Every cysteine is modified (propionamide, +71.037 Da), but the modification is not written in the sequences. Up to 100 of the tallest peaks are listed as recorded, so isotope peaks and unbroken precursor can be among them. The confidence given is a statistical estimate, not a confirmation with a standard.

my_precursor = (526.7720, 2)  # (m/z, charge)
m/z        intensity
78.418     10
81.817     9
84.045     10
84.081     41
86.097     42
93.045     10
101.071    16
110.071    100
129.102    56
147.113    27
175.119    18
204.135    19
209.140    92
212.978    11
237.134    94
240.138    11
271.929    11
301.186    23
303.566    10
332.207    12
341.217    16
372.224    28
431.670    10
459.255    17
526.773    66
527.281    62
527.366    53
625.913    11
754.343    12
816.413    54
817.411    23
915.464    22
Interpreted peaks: 147.113 y1 +K; 204.135 y2 +G; 372.224 y4 +PA; 459.255 y5 +S; 816.413 y8 +LED; 237.134 b2 +HV; 129.102 y1-H2O; 332.207 b3-H2O; 209.140 a2; 526.773 precursor^2; 84.045 immonium E-H2O; 84.081 immonium K-NH3; 86.097 immonium L/I; 110.071 immonium H; 817.411 y8 iso1
Possible sequences:
- HVLEDSPAGK - 0.99
Formula: C45H73N13O16 | Theoretical neutral mass: 1051.5298 Da | Precursor error: -0.4 ppm | Bonds covered: 5 of 9 | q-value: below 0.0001 | Protein match: Multiple PDZ domain protein (MPDZ, A0A3Q1LKW6) | Residues: 1191-1200 | Order not fixed by the main ion series: H1-V2, L3-D5, P7-A8

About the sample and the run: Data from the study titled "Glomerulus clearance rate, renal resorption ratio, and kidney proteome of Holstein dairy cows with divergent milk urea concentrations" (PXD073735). The sample originates from Bos taurus. Conditions of this sample: strain: German Holstein; material: kidney cortex and medulla; medium: total mixed ration, 15% crude protein. Digestion protease: trypsin. Acquisition was done on Q Exactive HF.